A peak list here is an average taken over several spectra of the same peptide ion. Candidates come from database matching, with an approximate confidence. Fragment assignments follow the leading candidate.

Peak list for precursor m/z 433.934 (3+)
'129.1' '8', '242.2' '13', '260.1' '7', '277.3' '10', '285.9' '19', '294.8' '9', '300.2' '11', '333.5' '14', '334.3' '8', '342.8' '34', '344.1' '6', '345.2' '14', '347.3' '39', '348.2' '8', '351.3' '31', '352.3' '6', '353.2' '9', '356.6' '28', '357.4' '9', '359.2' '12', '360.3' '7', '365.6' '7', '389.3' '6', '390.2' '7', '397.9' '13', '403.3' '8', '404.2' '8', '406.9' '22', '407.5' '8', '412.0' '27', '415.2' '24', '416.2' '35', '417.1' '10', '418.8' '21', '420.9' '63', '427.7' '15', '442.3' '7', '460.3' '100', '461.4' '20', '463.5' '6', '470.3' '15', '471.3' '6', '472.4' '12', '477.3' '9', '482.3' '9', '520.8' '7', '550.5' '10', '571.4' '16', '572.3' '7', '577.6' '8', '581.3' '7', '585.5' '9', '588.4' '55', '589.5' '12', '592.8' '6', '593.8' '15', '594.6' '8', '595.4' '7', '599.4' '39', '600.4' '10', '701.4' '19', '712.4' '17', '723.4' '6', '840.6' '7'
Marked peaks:
y2 260.1
y3 347.3
y4 460.3
y5 588.4
y5^2+ 294.8
y6 701.4
y6^2+ 351.3
y7^2+ 416.2
y10^2+ 593.8
b2 242.2
b4 470.3
b5 599.4
b5^2+ 300.2
b6 712.4
b6^2+ 356.6
b7 840.6
b7^2+ 420.9
b8^2+ 477.3
b10^2+ 577.6
y1-H2O 129.1
y7-H2O^2+ 406.9
b3-H2O 353.2
b5-H2O 581.3
y5-NH3 or a5 571.4
y4 M+1 461.4
b4 M+1 471.3
y5 M+1 589.5
b5 M+1 600.4
Rank 1: LKEVELQLSLK (firm)
Modifications: none
Molecular formula: C59H106N14O18
Calculated monoisotopic mass: 1298.7810 Da
Share of listed intensity explained: 61%
Protein: Tropomyosin (cdc8, Q02088)
Taxon: Schizosaccharomyces pombe
Stretches of unproven order: E3-V4

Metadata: In terms of species, the sample is from Schizosaccharomyces pombe. Dissociation method: CID. Fragments were measured at unit resolution, so match them within 0.5 m/z.